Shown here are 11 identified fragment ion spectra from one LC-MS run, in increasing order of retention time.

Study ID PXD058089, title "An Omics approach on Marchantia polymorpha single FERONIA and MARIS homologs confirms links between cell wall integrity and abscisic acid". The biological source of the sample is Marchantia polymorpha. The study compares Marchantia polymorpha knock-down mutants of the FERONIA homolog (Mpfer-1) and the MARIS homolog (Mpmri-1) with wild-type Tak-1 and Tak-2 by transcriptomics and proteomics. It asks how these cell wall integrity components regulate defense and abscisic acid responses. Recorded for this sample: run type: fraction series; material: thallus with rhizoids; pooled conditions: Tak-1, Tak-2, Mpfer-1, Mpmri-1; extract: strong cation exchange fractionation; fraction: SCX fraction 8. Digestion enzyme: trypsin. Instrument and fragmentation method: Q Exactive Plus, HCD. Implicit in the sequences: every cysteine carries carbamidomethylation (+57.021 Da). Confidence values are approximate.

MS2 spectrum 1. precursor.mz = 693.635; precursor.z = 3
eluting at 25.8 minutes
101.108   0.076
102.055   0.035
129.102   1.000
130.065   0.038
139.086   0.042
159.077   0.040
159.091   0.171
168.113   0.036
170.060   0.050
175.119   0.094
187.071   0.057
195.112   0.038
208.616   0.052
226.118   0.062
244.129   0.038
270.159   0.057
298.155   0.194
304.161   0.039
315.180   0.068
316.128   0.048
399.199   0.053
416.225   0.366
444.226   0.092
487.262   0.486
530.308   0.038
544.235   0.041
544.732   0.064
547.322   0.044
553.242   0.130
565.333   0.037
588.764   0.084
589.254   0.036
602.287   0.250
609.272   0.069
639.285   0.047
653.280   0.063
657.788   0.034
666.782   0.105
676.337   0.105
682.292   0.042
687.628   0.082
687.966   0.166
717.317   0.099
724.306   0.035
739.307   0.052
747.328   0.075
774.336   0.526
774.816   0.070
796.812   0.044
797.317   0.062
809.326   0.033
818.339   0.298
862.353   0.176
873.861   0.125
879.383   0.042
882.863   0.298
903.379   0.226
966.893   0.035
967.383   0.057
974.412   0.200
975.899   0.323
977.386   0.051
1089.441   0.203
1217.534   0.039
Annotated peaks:
m/z 101.108: a1
m/z 102.055: Imm-E
m/z 159.077: int DA-CO
m/z 159.091: Imm-W
m/z 175.119: y1
m/z 187.071: int DA
m/z 208.616: y4^2
m/z 244.129: int DK
m/z 298.155: b2-NH3
m/z 315.180: b2
m/z 316.128: int WE
m/z 399.199: y4-NH3
m/z 416.225: y4
m/z 444.226: b3
m/z 487.262: y5
m/z 544.235: b9-H2O^2
m/z 544.732: b9-NH3^2
m/z 553.242: b9^2
m/z 588.764: b10^2
m/z 602.287: y6
m/z 609.272: y12^2
m/z 653.280: b11^2
m/z 657.788: y13-H2O^2
m/z 666.782: y13^2
m/z 687.628: prec-H2O^3
m/z 687.966: prec-NH3^3
m/z 717.317: y7
m/z 724.306: y14^2
m/z 739.307: b13^2
m/z 747.328: b6
m/z 774.336: y8
m/z 774.816: y15^2
m/z 796.812: b14^2
m/z 797.317: b14^2 M+1
m/z 809.326: y16-H2O^2
m/z 818.339: y16^2
m/z 862.353: b7
m/z 873.861: y17-H2O^2
m/z 882.863: y17^2
m/z 903.379: y9
m/z 966.893: y18-H2O^2
m/z 967.383: y18-NH3^2
m/z 974.412: y10
m/z 975.899: y18^2
m/z 1089.441: y11
m/z 1217.534: y12
Interpretation: KWESTDDKDAEGDDAPSGR
Confidence in the match: near certain, 99%
Formula: C84H127N25O37 | Calculated mass: 2077.8825 Da

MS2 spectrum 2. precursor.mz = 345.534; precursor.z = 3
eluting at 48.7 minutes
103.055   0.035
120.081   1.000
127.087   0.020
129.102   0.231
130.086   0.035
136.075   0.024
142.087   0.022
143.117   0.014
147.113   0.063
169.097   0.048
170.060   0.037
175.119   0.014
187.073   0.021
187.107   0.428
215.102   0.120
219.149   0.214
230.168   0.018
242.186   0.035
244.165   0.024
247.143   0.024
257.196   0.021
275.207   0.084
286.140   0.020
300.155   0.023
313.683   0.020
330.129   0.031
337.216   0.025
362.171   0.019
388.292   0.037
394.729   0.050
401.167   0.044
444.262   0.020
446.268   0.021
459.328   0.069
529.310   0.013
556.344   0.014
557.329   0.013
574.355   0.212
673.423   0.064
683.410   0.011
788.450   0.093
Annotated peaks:
m/z 120.081: Imm-F
m/z 129.102: y1-H2O
m/z 130.086: y1-NH3
m/z 147.113: y1
m/z 187.073: int DA
m/z 187.107: int VD-CO
m/z 215.102: int VD
m/z 219.149: a2
m/z 230.168: y4^2
m/z 242.186: int LK
m/z 247.143: b2
m/z 257.196: y2-H2O
m/z 275.207: y2
m/z 286.140: int VDA
m/z 300.155: int DAL
m/z 330.129: int DVD
m/z 337.216: y6^2
m/z 362.171: b3
m/z 388.292: y3
m/z 394.729: y7^2
m/z 401.167: int DVDA
m/z 444.262: y8^2
m/z 459.328: y4
m/z 556.344: y5-H2O
m/z 557.329: y5-NH3
m/z 574.355: y5
m/z 673.423: y6
m/z 788.450: y7
Interpretation: FVDVDALKK
Confidence in the match: near certain, 99%
Formula: C48H79N11O14 | Calculated mass: 1033.5808 Da

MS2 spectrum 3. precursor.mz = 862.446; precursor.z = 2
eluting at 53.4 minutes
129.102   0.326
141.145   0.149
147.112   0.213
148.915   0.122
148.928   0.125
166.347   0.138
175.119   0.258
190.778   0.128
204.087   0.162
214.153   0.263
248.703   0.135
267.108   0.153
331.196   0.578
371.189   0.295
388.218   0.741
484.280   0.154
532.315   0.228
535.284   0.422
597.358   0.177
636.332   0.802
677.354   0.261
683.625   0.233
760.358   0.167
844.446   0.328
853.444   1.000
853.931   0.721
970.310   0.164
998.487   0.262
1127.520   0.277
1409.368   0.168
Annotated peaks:
m/z 129.102: y1-H2O
m/z 147.112: y1
m/z 214.153: a2
m/z 371.189: b3
m/z 484.280: b4
m/z 597.358: b5
m/z 677.354: y11^2
m/z 853.444: prec-H2O^2
m/z 853.931: prec-NH3^2
m/z 998.487: y8
m/z 1127.520: y9
Interpretation: QLELIETHQQEVEK
Confidence in the match: very likely, 90%
Formula: C74H122N20O27 | Calculated mass: 1722.8788 Da

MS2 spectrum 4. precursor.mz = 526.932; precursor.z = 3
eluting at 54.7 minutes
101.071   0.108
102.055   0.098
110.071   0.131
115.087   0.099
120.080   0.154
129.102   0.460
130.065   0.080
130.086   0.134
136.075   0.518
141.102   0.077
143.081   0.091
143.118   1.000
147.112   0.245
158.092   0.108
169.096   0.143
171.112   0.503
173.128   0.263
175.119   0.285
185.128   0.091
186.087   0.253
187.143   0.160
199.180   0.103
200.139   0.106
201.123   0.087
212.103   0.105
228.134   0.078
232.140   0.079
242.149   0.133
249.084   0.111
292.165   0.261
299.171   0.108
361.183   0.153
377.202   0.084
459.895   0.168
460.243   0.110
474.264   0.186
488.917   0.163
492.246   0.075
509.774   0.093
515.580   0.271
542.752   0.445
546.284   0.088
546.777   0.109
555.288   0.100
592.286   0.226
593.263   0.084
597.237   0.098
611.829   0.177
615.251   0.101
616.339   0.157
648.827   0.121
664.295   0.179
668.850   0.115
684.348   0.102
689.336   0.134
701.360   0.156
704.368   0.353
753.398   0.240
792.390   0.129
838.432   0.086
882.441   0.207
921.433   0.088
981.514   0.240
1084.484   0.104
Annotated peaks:
m/z 102.055: Imm-E
m/z 129.102: y1-H2O
m/z 130.086: y1-NH3
m/z 136.075: Imm-Y
m/z 147.112: y1
m/z 200.139: y2-H2O
m/z 201.123: y2-NH3
m/z 212.103: b2
m/z 488.917: y13^3
m/z 492.246: int YEKA
m/z 542.752: y9^2
m/z 592.286: y10^2
m/z 593.263: y5
m/z 648.827: y11^2
m/z 664.295: y6
m/z 684.348: y12^2
m/z 792.390: y7
m/z 921.433: y8
Interpretation: NPALVYEKADEMAK
Confidence in the match: near certain, 99%
Formula: C69H111N17O23S | Calculated mass: 1577.7759 Da

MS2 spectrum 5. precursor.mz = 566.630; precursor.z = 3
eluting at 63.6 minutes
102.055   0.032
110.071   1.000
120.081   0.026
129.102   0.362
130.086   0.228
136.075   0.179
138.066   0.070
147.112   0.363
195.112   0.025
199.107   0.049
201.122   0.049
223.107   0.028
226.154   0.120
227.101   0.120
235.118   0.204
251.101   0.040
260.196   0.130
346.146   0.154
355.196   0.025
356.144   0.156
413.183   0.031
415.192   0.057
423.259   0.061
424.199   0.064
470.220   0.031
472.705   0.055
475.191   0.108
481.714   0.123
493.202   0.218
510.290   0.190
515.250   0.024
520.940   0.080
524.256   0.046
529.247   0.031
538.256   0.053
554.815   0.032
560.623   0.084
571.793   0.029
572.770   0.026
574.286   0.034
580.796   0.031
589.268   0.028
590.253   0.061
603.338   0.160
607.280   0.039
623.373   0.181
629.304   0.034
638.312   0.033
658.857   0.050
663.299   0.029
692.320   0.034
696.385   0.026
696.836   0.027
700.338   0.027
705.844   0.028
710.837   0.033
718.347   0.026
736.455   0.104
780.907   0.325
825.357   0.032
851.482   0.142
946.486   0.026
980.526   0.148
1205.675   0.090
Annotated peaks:
m/z 102.055: Imm-E
m/z 110.071: Imm-H
m/z 129.102: y1-H2O
m/z 130.086: y1-NH3
m/z 136.075: Imm-Y
m/z 147.112: y1
m/z 199.107: int PE-CO
m/z 201.122: int IS
m/z 223.107: int SY-CO
m/z 226.154: int PK
m/z 227.101: int PE
m/z 235.118: b2
m/z 251.101: int SY
m/z 260.196: y2
m/z 346.146: b3-H2O
m/z 355.196: int EPK
m/z 356.144: int PEE
m/z 415.192: b7-H2O^2
m/z 423.259: y3
m/z 424.199: b7^2
m/z 470.220: int PKED
m/z 472.705: b8-H2O^2
m/z 475.191: b4-H2O
m/z 481.714: b8^2
m/z 493.202: b4
m/z 510.290: y4
m/z 520.940: y13^3
m/z 529.247: b9-H2O^2
m/z 538.256: b9^2
m/z 554.815: y9^2
m/z 560.623: prec-H2O^3
m/z 590.253: b5
m/z 603.338: y10^2
m/z 623.373: y5
m/z 629.304: b11-H2O^2
m/z 638.312: b11^2
m/z 658.857: y11-H2O^2
m/z 696.385: int PKEDII
m/z 700.338: b6-H2O
m/z 710.837: b12-H2O^2
m/z 718.347: b6
m/z 736.455: y6
m/z 780.907: y13^2
m/z 851.482: y7
m/z 980.526: y8
m/z 1205.675: y10
Interpretation: HPEEPKEDIISYIK
Confidence in the match: near certain, 99%
Formula: C77H120N18O25 | Calculated mass: 1696.8672 Da

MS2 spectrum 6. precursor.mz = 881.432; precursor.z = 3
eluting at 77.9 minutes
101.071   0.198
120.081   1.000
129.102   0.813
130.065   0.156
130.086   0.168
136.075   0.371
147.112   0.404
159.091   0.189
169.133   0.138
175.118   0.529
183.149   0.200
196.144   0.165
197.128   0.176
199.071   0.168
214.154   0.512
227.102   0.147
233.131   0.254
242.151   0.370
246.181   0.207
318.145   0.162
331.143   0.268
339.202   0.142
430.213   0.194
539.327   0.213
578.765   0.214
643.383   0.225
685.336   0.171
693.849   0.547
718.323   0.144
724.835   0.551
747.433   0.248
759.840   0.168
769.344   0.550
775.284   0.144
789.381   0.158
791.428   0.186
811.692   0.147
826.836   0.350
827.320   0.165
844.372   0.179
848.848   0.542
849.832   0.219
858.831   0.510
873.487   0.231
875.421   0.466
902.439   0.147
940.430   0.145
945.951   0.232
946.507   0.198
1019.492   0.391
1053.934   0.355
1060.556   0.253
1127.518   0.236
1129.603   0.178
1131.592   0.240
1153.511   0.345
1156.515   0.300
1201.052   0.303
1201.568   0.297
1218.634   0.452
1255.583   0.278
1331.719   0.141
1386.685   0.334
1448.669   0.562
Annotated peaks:
m/z 101.071: a1
m/z 120.081: Imm-F
m/z 129.102: y1-H2O
m/z 130.086: y1-NH3
m/z 136.075: Imm-Y
m/z 147.112: y1
m/z 214.154: a2
m/z 242.151: b2
m/z 246.181: y2
m/z 724.835: y15^2
m/z 875.421: prec-H2O^3
m/z 902.439: y19^2
m/z 940.430: y10
m/z 945.951: y20^2
m/z 1019.492: y21^2
m/z 1127.518: y23^2
m/z 1201.052: y24^2
m/z 1448.669: y15
Interpretation: QIFSEFSGGIKPPNEAGGYTGSGDVK
Confidence in the match: very likely, 90%
Formula: C117H176N30O40 | Calculated mass: 2641.2660 Da

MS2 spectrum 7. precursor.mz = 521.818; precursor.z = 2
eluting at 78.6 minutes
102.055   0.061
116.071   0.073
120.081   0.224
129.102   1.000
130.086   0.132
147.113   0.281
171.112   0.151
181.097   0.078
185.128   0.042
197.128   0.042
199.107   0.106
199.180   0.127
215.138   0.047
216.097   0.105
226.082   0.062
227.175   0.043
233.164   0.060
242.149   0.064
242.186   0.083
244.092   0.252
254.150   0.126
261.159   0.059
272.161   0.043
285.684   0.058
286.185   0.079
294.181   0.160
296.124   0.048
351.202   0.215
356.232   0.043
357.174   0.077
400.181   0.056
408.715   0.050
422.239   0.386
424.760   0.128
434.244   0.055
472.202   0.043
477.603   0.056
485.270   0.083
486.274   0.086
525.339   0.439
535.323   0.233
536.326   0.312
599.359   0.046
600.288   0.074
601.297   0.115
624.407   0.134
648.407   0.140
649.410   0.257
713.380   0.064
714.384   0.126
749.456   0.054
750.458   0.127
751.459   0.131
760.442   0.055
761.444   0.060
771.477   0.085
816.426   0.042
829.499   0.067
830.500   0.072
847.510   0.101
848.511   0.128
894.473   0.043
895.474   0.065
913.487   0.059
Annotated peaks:
m/z 120.081: Imm-F
m/z 129.102: y1-H2O
m/z 130.086: y1-NH3
m/z 147.113: y1
m/z 254.150: b3-H2O
m/z 272.161: b3
m/z 525.339: y5
m/z 624.407: y6
m/z 771.477: y7
Interpretation: ASLFVPPLAK
Confidence in the match: very likely, 90%
Formula: C51H83N11O12 | Calculated mass: 1041.6223 Da
Further peaks fit a co-eluting peptide: IKNEIDPTLIAGFK (3+, m/z 520.30): b2 242.186, y2 294.181, y3 351.202, b3 356.232, y4 422.239, b4 485.270, y5 535.323, y6 648.407, b6 713.380, y7 749.456

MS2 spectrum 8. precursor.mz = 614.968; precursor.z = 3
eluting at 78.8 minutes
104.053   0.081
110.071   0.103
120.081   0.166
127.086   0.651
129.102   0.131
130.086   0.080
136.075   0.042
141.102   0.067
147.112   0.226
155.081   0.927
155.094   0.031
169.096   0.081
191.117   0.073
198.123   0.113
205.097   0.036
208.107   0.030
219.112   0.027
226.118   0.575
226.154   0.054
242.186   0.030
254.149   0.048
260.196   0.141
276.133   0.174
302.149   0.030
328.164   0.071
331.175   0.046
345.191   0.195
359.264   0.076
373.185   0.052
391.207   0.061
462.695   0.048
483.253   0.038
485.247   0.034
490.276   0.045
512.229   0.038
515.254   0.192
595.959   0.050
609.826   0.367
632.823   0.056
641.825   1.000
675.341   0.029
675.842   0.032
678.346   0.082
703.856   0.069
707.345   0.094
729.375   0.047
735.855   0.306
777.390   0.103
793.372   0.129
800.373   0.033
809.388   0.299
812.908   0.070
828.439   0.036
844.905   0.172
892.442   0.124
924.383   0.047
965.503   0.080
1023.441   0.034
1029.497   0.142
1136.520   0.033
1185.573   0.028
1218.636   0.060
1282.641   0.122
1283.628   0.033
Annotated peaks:
m/z 104.053: Imm-M
m/z 110.071: Imm-H
m/z 120.081: Imm-F
m/z 127.086: a2
m/z 129.102: y1-H2O
m/z 130.086: y1-NH3
m/z 141.102: int PA-CO
m/z 147.112: y1
m/z 155.081: b2
m/z 169.096: int PA
m/z 191.117: int AF-CO
m/z 198.123: a3
m/z 205.097: int FG
m/z 208.107: b3-H2O
m/z 219.112: int AF
m/z 226.118: b3
m/z 242.186: y2-H2O
m/z 254.149: int PGV
m/z 260.196: y2
m/z 276.133: int AFG
m/z 345.191: a4
m/z 359.264: y3
m/z 373.185: b4
m/z 391.207: int PGVH
m/z 483.253: y9-CH4SO^2
m/z 490.276: int PGVHV
m/z 515.254: y9^2
m/z 595.959: y17^3
m/z 609.826: y12-CH4SO^2
m/z 632.823: y12-H2O^2
m/z 641.825: y12^2
m/z 675.341: y13-CH4SO^2
m/z 675.842: y13-CH4SO^2 M+1
m/z 678.346: y6
m/z 703.856: y14-CH4SO^2
m/z 707.345: y13^2
m/z 729.375: y7-CH4SO
m/z 735.855: y14^2
m/z 777.390: y15-CH4SO^2
m/z 793.372: y7
m/z 809.388: y15^2
m/z 812.908: y16-CH4SO^2
m/z 828.439: y8-CH4SO
m/z 844.905: y16^2
m/z 892.442: y8
m/z 965.503: y9-CH4SO
m/z 1029.497: y9
m/z 1218.636: y12-CH4SO
m/z 1282.641: y12
Interpretation: GPAFGMPGVHVDGM[Oxidation]DVLK
Confidence in the match: near certain, 99%
Formula: C81H127N21O24S2 | Calculated mass: 1841.8804 Da

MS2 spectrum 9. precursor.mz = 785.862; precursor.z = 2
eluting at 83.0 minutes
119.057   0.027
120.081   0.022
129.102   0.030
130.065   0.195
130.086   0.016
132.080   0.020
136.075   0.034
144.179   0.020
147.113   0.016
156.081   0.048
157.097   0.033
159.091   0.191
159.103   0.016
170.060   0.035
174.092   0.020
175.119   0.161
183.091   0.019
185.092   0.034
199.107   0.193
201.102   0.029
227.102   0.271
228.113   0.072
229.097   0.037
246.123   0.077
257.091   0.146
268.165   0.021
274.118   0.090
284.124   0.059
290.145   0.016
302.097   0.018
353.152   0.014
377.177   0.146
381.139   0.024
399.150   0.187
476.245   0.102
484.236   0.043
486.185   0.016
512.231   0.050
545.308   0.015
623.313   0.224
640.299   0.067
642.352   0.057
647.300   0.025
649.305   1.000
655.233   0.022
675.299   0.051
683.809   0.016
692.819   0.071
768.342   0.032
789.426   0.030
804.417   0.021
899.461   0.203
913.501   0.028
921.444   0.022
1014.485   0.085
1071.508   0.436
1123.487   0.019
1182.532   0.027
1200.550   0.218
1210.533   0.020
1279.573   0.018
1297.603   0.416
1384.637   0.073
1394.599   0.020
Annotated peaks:
m/z 120.081: Imm-F
m/z 136.075: Imm-Y
m/z 157.097: int SP-CO
m/z 159.091: Imm-W
m/z 175.119: y1
m/z 185.092: int SP
m/z 199.107: int PE-CO
m/z 227.102: int PE
m/z 246.123: a2
m/z 274.118: b2
m/z 284.124: int PEG
m/z 290.145: y2
m/z 302.097: int EGD
m/z 377.177: y3
m/z 399.150: int PEGD
m/z 476.245: y4
m/z 512.231: int PEGDL
m/z 623.313: y5
m/z 640.299: y11-H2O^2
m/z 649.305: y11^2
m/z 675.299: int PEGDLY
m/z 692.819: y12^2
m/z 899.461: y7
m/z 1014.485: y8
m/z 1071.508: y9
m/z 1182.532: y10-H2O
m/z 1200.550: y10
m/z 1297.603: y11
m/z 1384.637: y12
Interpretation: WSPEGDLYFVSDR
Confidence in the match: near certain, 99%
Formula: C72H99N17O23 | Calculated mass: 1569.7100 Da

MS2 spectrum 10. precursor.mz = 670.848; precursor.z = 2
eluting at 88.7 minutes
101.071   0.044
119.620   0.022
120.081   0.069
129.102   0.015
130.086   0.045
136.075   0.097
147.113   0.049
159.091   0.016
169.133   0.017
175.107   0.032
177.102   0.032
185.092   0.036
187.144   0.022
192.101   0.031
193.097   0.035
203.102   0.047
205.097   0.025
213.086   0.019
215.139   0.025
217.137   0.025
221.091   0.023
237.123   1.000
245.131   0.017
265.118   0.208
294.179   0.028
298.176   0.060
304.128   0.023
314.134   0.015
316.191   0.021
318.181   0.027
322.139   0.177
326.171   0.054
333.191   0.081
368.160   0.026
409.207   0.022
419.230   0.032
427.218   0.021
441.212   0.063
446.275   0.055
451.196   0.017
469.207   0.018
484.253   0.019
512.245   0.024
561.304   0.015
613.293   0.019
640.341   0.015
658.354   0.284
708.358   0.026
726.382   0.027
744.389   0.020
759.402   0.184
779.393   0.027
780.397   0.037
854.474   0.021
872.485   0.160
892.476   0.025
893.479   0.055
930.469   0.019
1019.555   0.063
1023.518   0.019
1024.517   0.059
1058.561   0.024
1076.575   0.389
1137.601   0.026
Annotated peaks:
m/z 120.081: Imm-F
m/z 129.102: y1-H2O
m/z 130.086: y1-NH3
m/z 136.075: Imm-Y
m/z 147.113: y1
m/z 159.091: Imm-W
m/z 177.102: int GF-CO
m/z 185.092: int PD-CO
m/z 187.144: int LT-CO
m/z 193.097: int YG-CO
m/z 205.097: int GF
m/z 213.086: int PD
m/z 215.139: int LT
m/z 221.091: int YG
m/z 237.123: a2
m/z 265.118: b2
m/z 304.128: b3-H2O
m/z 314.134: int TPD
m/z 318.181: int GFL
m/z 322.139: b3
m/z 326.171: int PDL
m/z 333.191: y2
m/z 368.160: int YGF
m/z 419.230: int GFLT
m/z 427.218: int LTPD
m/z 441.212: a4
m/z 446.275: y3
m/z 451.196: b4-H2O
m/z 469.207: b4
m/z 561.304: y4
m/z 640.341: y5-H2O
m/z 658.354: y5
m/z 759.402: y6
m/z 780.397: b7
m/z 854.474: y7-H2O
m/z 872.485: y7
m/z 1019.555: y8
m/z 1058.561: y9-H2O
m/z 1076.575: y9
Interpretation: TYGFLTPDLWK
Confidence in the match: near certain, 99%
Formula: C66H93N13O17 | Calculated mass: 1339.6812 Da

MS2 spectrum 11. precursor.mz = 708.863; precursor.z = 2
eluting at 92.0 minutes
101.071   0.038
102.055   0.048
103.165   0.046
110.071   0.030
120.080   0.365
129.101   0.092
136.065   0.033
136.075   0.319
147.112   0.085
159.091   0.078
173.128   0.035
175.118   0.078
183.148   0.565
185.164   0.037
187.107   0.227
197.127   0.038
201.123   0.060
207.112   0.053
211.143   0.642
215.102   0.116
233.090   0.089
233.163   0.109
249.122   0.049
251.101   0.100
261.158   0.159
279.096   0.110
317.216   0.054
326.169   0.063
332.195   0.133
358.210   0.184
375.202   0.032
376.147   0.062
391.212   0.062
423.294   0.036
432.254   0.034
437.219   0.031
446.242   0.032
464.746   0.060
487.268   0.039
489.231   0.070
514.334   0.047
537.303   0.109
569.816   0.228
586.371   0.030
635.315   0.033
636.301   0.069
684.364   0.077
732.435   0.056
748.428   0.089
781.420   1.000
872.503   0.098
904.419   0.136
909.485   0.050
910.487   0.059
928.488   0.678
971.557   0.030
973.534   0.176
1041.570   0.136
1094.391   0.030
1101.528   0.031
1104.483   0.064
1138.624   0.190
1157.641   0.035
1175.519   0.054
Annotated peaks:
m/z 120.080: Imm-F
m/z 129.101: y1-H2O
m/z 136.075: Imm-Y
m/z 147.112: y1
m/z 183.148: int PL-CO
m/z 211.143: int PL
m/z 233.163: int LF-CO
m/z 251.101: a2
m/z 261.158: int LF
m/z 279.096: b2
m/z 317.216: y3
m/z 326.169: int DPL
m/z 358.210: int PLF
m/z 376.147: b3
m/z 391.212: y7^2
m/z 464.746: y8^2
m/z 489.231: b4
m/z 537.303: y5
m/z 569.816: y10^2
m/z 635.315: int PFGYGL
m/z 636.301: b5
m/z 684.364: y6
m/z 781.420: y7
m/z 928.488: y8
m/z 1041.570: y9
m/z 1138.624: y10
Interpretation: YDPLFPFGYGLK
Confidence in the match: near certain, 99%
Formula: C72H97N13O17 | Calculated mass: 1415.7125 Da